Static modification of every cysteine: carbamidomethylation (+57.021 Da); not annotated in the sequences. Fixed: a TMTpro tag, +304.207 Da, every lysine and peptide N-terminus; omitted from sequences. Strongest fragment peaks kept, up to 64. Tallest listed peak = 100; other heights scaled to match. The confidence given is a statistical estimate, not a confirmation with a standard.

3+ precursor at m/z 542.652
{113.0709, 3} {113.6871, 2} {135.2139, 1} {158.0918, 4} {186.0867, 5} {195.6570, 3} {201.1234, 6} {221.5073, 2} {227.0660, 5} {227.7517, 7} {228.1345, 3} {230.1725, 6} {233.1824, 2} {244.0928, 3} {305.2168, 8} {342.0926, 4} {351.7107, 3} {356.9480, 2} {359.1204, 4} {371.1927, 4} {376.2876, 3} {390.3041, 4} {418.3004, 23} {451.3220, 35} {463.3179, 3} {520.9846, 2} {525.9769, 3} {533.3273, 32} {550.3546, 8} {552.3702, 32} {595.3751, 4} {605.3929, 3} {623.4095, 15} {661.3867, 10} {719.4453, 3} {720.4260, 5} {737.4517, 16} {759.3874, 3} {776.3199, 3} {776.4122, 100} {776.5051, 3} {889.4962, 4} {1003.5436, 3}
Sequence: LDQDINATK
Confidence in the match: 99%
PTMs: only the fixed ones; Share of listed intensity explained: 80%; Cleavages seen: 8 of 8; Species: Homo sapiens; Neutral mass: 1624.934 Da; Stretches of unproven order: none
Assignments:
{113.0709, 3}[?] {113.6871, 2}[?] {135.2139, 1}[?] {158.0918, 4}[NA-CO internal] {186.0867, 5}[NA internal] {195.6570, 3}[?] {201.1234, 6}[?] {221.5073, 2}[?] {227.0660, 5}[?] {227.7517, 7}[?] {228.1345, 3}[IN internal] {230.1725, 6}[?] {233.1824, 2}[?] {244.0928, 3}[DQ internal] {305.2168, 8}[cleaved tag] {342.0926, 4}[?] {351.7107, 3}[?] {356.9480, 2}[?] {359.1204, 4}[DQD internal] {371.1927, 4}[?] {376.2876, 3}[?] {390.3041, 4}[a1+] {418.3004, 23}[b1+] {451.3220, 35}[y1+] {463.3179, 3}[?] {520.9846, 2}[?] {525.9769, 3}[?] {533.3273, 32}[b2+] {550.3546, 8}[?] {552.3702, 32}[y2+] {595.3751, 4}[?] {605.3929, 3}[y3-H2O+] {623.4095, 15}[y3+] {661.3867, 10}[b3+] {719.4453, 3}[y4-H2O+] {720.4260, 5}[y4-NH3+] {737.4517, 16}[y4+] {759.3874, 3}[b4-NH3+] {776.3199, 3}[?] {776.4122, 100}[b4+] {776.5051, 3}[?] {889.4962, 4}[b5+] {1003.5436, 3}[b6+]

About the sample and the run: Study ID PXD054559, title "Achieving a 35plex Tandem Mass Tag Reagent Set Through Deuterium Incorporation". This one is from Homo sapiens. Peptides were produced with trypsin as the protease. Fragmentation = HCD.